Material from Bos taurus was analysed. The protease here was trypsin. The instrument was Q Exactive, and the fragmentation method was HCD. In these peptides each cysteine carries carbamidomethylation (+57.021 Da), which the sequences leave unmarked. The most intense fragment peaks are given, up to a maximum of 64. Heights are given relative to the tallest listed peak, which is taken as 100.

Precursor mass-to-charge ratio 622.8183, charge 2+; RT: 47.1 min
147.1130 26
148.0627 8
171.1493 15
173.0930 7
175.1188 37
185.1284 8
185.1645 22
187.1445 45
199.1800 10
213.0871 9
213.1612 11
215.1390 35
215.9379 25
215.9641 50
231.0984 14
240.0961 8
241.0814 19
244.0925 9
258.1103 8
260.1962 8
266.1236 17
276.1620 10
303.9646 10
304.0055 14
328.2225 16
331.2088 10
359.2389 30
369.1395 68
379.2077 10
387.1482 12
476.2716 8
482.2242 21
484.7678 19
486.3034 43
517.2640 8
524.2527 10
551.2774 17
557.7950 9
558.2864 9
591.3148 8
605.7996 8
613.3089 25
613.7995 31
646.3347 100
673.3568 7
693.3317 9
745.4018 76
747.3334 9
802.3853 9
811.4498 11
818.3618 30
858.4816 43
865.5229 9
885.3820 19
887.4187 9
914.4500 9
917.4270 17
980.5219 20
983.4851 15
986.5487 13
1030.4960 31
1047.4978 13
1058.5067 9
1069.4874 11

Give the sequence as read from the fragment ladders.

The 2+ precursor at m/z 622.8183 corresponds to a neutral mass of 1243.622 Da.

y ions: C-terminus first, starting mass water plus a proton (19.018):
y1 175.1188: +156.1010 = R
y2 276.1620: +101.0432 = T
y4 486.3034: +210.1414 = a gap that may be L/I + P (this step gives no order)
y5 646.3347: +160.0313 = C(+57.02)
y6 745.4018: +99.0671 = V
y7 858.4816: +113.0798 = L/I
y8 986.5487: +128.0671 = Q
From the final y ion to the whole peptide (MH+): 258.08 = maybe E + E

Partial sequence: <258.08>QLVC<210.1414>TR. Each L may be isoleucine.

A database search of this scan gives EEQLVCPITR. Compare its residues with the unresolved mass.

EE accounts for the 258.08 gap (calc. 258.085).
PI accounts for the 210.1414 gap (calc. 210.137).
Peptide mass: 1243.623 Da (calculated).

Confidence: near certain
Fragment assignments:
175.1188  y1
276.1620  y2
486.3034  y4
646.3347  y5
745.4018  y6
858.4816  y7
986.5487  y8
558.2864  y9^2
387.1482  b3
484.7678  y8-H2O^2
241.0814  b2-H2O
369.1395  b3-H2O
482.2242  b4-H2O
231.0984  a2